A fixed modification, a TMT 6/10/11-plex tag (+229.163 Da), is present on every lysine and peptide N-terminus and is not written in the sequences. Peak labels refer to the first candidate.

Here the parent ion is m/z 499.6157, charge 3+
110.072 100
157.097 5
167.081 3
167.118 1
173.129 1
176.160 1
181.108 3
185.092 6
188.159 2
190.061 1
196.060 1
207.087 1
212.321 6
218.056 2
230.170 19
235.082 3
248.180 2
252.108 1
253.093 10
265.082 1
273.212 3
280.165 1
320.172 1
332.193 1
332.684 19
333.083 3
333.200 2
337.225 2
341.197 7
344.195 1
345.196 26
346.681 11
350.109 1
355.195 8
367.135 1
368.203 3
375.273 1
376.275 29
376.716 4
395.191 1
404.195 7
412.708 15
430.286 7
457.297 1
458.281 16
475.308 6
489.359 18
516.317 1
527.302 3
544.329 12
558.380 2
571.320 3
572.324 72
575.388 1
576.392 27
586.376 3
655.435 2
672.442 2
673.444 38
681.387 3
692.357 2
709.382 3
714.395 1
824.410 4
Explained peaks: 376.28 [y1 +K]; 489.36 [y2 +L]; 576.39 [y3 +S]; 673.44 [y4 +P]; 337.23 [y4++]; 345.20 [b1 +D]; 458.28 [b2 +I]; 572.32 [b3 +N]; 709.38 [b4 +H]; 355.20 [b4++]; 824.41 [b5 +D]; 412.71 [b5++]; 558.38 [y3-H2O]; 655.44 [y4-H2O]; 692.36 [b4-NH3]; 346.68 [b4-NH3++]; 404.20 [b5-NH3++]; 430.29 [a2]; 544.33 [a3]; 681.39 [a4]; 157.10 [int PS-CO]; 167.08 [int PS-H2O]; 185.09 [int PS]; 252.11 [int NH]; 253.09 [int HD]; 367.14 [int NHD]; 110.07 [immonium H]; 230.17 [whole tag]
Proposed peptides:
* DINHDPSLK, 99%
Formula: C60[13C]8H111N15[15N]2O20 | Calculated mass: 1495.8400 Da | Error: -9.9 ppm | Backbone bonds with an ion: 8 of 8 | Measured neutral mass: 1495.825 Da | Order not fixed by the main ion series: none

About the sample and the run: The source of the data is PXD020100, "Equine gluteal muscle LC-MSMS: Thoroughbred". Organism of origin: Equus caballus. The sample: strain: Thoroughbred; material: gluteus medius muscle; mixed groups: 5 RER-susceptible and 5 control horses in one TMT11 multiplex. Digestion: trypsin. Mass spectrometer used: Q Exactive HF.